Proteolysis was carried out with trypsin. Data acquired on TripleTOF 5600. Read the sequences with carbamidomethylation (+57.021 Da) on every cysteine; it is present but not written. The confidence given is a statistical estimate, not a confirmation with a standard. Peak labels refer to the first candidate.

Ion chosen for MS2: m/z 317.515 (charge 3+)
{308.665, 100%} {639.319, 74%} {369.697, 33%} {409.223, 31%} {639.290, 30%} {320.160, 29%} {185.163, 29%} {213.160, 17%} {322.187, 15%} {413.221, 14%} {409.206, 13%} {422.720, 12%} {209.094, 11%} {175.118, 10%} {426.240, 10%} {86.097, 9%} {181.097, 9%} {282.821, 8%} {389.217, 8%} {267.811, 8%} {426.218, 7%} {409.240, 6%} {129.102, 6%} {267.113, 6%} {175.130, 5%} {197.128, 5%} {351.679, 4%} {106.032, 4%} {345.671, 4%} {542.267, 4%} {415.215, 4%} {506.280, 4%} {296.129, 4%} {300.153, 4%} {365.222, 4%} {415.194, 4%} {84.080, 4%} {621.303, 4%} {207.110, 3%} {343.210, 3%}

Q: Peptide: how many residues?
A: 8 amino acid residues.

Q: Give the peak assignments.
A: 86.097 [imm L/I]; 185.163 [a2]; 207.110 [y3++]; 213.160 [b2]; 267.113 [int. EH]; 320.160 [y5++]; 369.697 [y6++]; 413.221 [y3]; 426.240 [y7++]; 542.267 [y4]; 621.303 [y5-H2O]; 639.319 [y5]

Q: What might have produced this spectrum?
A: VLVPEHEK [almost certain, 99%]

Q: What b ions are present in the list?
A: b2.

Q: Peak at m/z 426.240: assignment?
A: For m/z 426.240, the assignment is y7++: the last 7 residues (LVPEHEK), charge 2+.